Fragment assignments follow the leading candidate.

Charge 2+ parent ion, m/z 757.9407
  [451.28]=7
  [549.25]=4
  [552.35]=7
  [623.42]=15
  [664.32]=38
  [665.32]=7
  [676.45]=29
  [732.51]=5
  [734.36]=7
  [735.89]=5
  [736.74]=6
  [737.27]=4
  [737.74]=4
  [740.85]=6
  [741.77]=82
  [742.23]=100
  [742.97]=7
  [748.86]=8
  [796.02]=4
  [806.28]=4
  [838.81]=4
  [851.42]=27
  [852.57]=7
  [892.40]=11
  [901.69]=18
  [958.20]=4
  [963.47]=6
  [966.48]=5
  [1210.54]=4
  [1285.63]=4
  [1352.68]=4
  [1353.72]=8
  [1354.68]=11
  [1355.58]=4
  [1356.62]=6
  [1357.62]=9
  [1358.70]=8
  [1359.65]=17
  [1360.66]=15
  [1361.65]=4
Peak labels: y1+ (451.28), b2+ (549.25), y2+ (552.35), y3+ (623.42), b3+ (664.32), b3+ M+1 (665.32), y4-H2O+ (734.36), p-H2O++ (748.86), y5+ (851.42), y5+ M+1 (852.57), b5+ (892.40), b6+ (963.47), y6+ (966.48)
Candidate: (+304.21)-PFDVEATK(+304.21) (99%)
Mods: a TMTpro tag on the N-terminus and a TMTpro tag on K8
Mass error: +2.0 ppm
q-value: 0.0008

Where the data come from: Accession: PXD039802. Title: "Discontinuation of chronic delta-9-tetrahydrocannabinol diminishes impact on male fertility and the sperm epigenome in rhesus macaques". This sample is of Macaca mulatta origin. Experimental condition: run type: fraction series; material: seminal fluid; mixed conditions: pre-THC, moderate THC, heavy THC and post-discontinuation samples plus pooled reference. Enzyme used for proteolysis: trypsin. The instrument in this experiment was Orbitrap Fusion. The fragment scans are low resolution (about ±0.5 m/z).